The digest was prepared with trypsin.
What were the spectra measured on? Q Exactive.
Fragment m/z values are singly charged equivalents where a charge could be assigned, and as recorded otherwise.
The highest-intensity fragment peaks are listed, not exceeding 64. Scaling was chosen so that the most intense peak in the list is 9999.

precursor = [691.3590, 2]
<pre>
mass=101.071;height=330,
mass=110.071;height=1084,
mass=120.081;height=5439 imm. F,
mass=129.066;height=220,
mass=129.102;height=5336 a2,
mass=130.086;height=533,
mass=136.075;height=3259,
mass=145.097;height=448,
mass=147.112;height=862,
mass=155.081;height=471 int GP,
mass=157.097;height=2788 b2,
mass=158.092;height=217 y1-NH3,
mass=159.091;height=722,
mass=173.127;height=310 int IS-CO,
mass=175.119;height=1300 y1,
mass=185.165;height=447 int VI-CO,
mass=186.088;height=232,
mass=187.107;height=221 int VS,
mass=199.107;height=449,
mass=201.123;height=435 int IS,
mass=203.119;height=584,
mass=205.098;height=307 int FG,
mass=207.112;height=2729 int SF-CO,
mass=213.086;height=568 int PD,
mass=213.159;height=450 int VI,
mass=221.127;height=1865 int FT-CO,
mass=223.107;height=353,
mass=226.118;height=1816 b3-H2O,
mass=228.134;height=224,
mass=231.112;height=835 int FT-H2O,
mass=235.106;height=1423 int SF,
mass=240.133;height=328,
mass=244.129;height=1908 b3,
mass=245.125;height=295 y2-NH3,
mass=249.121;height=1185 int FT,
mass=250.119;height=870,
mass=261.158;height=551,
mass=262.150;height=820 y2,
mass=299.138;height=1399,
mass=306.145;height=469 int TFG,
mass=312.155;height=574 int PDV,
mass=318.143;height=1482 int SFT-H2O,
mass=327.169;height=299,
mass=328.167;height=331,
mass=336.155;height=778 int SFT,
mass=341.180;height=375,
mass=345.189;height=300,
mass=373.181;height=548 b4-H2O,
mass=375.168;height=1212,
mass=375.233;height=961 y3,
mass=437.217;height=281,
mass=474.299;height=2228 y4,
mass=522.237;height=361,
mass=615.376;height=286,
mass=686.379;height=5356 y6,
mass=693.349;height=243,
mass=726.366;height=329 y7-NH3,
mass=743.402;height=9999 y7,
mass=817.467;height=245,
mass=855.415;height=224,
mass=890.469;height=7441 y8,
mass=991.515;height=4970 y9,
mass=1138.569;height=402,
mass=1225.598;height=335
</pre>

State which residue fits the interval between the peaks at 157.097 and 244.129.
The peaks are 87.032 apart, matching serine (S) with residue mass 87.032.

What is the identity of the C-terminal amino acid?
Residue: arginine (R).

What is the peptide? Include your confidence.
* GVSFTFGPDVISR (very high)

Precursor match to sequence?
Theoretical m/z = 691.3592, thus error = -0.2 ppm.

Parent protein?
Serine/threonine-protein phosphatase (DASC09_003850, A0AAV5QF20, Saccharomycopsis crataegensis), residues 222 to 234.